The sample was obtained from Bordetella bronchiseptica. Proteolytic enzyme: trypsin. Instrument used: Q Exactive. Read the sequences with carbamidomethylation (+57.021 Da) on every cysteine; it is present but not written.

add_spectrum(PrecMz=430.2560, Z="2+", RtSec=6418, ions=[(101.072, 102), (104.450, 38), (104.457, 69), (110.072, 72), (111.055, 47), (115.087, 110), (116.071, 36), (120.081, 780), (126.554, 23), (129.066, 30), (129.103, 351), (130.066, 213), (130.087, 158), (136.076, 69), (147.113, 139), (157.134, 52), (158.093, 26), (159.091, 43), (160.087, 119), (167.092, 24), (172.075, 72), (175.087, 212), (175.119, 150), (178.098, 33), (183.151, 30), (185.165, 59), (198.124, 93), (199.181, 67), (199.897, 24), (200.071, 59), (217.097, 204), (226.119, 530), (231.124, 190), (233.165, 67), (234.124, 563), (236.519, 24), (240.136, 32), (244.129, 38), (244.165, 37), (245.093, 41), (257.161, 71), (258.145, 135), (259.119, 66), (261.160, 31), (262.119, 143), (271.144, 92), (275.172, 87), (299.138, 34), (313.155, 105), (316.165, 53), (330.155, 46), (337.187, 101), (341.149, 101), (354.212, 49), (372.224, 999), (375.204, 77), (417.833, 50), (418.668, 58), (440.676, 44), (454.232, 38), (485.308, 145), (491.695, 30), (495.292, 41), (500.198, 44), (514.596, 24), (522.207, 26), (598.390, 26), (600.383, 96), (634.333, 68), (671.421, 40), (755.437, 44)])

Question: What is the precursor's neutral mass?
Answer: The expression (m/z − 1.00728) × 2 evaluates to 858.497 Da.

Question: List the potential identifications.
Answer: NFLIPQK - confident

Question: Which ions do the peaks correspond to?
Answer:
147.11 y1
275.17 y2
372.22 y3
485.31 y4
598.39 y5
262.12 b2
375.20 b3
129.10 y1-18
130.09 y1-17
257.16 y2-18
258.15 y2-17
354.21 y3-18
245.09 b2-17
234.12 a2
198.12 internal-PQ-28
226.12 internal-PQ
233.17 internal-FL-28
261.16 internal-FL
101.07 imm Q
120.08 imm F

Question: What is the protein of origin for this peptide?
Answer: Large ribosomal subunit protein bL9 (rplI, Q7WL32), residues 28 to 34.

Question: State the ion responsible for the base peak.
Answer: m/z 372.224: y3, the last 3 residues (PQK), charge 1+.

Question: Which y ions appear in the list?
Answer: y1, y2, y3, y4 and y5.